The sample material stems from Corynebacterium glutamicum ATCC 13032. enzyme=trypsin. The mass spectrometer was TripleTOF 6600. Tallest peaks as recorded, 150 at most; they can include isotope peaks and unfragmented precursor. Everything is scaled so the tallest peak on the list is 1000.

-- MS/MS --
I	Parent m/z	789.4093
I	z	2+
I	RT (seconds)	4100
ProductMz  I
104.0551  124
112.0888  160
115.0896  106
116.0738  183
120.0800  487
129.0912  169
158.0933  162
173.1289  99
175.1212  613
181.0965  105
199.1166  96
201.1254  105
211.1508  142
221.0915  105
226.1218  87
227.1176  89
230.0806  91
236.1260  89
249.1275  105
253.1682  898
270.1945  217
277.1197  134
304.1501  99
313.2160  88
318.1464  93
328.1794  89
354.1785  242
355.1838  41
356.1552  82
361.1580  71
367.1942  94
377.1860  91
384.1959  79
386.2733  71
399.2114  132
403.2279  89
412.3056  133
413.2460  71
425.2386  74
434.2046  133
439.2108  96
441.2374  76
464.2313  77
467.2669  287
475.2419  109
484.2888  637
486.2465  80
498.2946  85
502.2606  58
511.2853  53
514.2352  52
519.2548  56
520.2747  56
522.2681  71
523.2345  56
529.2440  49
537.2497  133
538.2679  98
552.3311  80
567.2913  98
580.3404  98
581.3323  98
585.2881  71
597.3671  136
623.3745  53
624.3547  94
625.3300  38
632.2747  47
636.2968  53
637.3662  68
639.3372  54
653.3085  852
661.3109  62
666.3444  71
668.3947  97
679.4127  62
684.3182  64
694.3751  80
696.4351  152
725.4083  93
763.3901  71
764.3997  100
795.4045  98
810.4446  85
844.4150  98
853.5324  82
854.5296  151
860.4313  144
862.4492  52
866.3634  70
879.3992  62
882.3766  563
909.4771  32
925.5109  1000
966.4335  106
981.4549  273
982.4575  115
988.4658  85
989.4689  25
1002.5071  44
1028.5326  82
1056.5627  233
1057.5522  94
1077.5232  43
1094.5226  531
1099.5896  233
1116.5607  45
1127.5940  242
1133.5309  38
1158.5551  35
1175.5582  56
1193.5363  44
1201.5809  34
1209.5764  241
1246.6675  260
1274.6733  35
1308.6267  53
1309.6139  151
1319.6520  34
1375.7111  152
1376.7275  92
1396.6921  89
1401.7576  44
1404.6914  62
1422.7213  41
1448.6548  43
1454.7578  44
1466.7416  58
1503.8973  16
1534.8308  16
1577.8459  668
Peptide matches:
1. LRVDLVGGDMAFER (confidence 99%)
Calculated mass: 1576.8032 Da | Matched intensity: 51% | Taxon: Corynebacterium glutamicum | Precursor neutral mass: 1576.804 Da | Residues the ladder does not order: L1-R2, G7-D9
Peak identities:
mz,ion
104.0551,immonium M
112.0888,immonium R-NH3
120.0800,immonium F
158.0933,y1-NH3
175.1212,y1
253.1682,b2-NH3
270.1945,b2
277.1197,int(FE)
434.2046,y3-NH3
467.2669,b4-NH3
484.2888,b4
520.2747,b10-NH3^2+
522.2681,y4
580.3404,b5-NH3
597.3671,b5
653.3085,y5
679.4127,b6-NH3
696.4351,b6
882.3766,y8
925.5109,b9
981.4549,y9
982.4575,y9 isotope
1056.5627,b10
1077.5232,y10-NH3
1094.5226,y10
1099.5896,a11
1127.5940,b11
1209.5764,y11
1246.6675,a12
1274.6733,b12
1308.6267,y12